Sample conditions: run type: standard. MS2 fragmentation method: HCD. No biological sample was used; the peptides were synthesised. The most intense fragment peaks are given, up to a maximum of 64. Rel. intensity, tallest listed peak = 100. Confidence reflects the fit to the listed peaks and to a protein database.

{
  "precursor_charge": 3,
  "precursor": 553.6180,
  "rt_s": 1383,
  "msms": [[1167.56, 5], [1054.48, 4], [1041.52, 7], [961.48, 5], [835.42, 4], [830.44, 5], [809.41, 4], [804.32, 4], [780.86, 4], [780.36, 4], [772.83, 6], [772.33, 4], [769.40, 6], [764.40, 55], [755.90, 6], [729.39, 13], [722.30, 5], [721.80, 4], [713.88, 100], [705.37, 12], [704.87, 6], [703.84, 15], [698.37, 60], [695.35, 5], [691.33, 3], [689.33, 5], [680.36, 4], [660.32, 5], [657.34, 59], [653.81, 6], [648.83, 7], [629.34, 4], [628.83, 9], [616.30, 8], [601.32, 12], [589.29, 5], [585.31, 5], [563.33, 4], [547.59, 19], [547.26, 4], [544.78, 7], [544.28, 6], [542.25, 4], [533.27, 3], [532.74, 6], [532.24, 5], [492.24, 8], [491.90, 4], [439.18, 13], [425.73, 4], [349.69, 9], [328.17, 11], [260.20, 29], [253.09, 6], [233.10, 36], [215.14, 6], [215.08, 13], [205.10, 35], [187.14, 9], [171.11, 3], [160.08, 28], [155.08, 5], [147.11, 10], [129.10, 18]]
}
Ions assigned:
147.11  y(1)
260.20  y(2)
601.32  y(5)
698.37  y(6)
349.69  y(6)^2+
1041.52  y(9)
585.31  y(10)^2+
628.83  y(11)^2+
657.34  y(12)^2+
713.88  y(13)^2+
764.40  y(14)^2+
233.10  b(2)
961.48  b(9)
129.10  y(1)-18
680.36  y(6)-18
809.41  y(7)-17
648.83  y(12)-17^2+
755.90  y(14)-17^2+
215.08  b(2)-18
328.17  b(3)-18
691.33  b(13)-18^2+
205.10  a(2)
171.11  internal-LG
187.14  internal-TL-28
215.14  internal-TL
439.18  internal-PPED
Candidate: MTLGSKSQQPPEDIK
Certainty: confident, 99%
Modifications: none | Calculated monoisotopic mass: 1657.8345 Da | Precursor error: -1.4 ppm | Share of listed intensity explained: 68% | Backbone bonds with an ion: 10 of 14 | Observed mass: 1657.832 Da